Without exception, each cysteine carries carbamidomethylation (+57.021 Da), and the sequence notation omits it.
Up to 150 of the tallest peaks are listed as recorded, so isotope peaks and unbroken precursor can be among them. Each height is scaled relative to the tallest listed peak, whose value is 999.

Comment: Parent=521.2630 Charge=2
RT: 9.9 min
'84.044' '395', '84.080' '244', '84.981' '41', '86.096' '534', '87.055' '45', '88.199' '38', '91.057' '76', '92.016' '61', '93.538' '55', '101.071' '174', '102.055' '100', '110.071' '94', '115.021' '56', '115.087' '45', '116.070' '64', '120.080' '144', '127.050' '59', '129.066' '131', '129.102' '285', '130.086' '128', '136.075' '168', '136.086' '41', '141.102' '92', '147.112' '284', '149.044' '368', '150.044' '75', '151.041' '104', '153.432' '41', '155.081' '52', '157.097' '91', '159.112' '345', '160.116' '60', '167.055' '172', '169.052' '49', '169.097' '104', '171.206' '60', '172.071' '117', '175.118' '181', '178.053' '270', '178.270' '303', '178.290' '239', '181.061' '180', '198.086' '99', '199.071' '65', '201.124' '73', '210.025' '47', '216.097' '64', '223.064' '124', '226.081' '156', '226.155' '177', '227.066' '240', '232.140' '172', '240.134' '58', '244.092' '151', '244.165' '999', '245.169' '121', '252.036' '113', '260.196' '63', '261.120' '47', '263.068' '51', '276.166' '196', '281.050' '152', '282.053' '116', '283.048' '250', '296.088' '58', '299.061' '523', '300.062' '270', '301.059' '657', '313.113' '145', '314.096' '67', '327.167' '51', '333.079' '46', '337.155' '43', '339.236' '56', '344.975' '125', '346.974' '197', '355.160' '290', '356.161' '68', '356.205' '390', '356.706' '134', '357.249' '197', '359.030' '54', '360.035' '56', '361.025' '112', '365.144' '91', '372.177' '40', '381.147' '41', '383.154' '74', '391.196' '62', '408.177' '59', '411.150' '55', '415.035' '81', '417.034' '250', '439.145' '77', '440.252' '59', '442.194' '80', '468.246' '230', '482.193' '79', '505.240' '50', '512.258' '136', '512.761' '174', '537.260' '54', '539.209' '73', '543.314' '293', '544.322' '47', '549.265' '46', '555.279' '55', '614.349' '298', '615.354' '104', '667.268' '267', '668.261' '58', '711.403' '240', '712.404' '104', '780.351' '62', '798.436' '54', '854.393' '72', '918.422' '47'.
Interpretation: QDSPAGELPK
Estimated confidence: 99%
Elemental formula: C44H72N12O17; Calculated monoisotopic mass: 1040.5138 Da; Share of listed intensity explained: 45%; Bond coverage: 7 of 9; From protein: Matrilin-2 (MATN2, O00339); Location: 845-854
Ion assignments:
immonium E-H2O: 84.044
immonium K-NH3: 84.080
immonium L/I: 86.096
a1: 101.071
immonium E: 102.055
y1-H2O: 129.102
y1-NH3: 130.086
y1: 147.112
a2: 216.097
b2-H2O: 226.081
y2-H2O: 226.155
b2-NH3: 227.066
b2: 244.092
y2: 244.165
y2 isotope: 245.169
b3-H2O: 313.113
b3-NH3: 314.096
internal PAGE: 355.160
internal PAGE isotope: 356.161
y7++: 356.205
y7++ isotope: 356.706
y3: 357.249
b4-NH3: 411.150
internal PAGEL: 468.246
b5-NH3: 482.193
prec-H2O++: 512.258
prec-H2O++ isotope: 512.761
b6-NH3: 539.209
y5: 543.314
y5 isotope: 544.322
y6: 614.349
y6 isotope: 615.354
b7-H2O: 667.268
y7: 711.403
y7 isotope: 712.404
b8-H2O: 780.351
y8: 798.436

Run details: The specimen is from Homo sapiens. Conditioned media from leader and follower cultures; label-free LC-MS/MS proteomics on Orbitrap Fusion Lumos, searched against human UniProtKB/Swiss-Prot. Sample details: material: conditioned medium; strain: follower subpopulation. Digested with trypsin. For these measurements the instrument was Thermo Orbitrap Fusion Lumos Tribrid and fragmentation was done by HCD.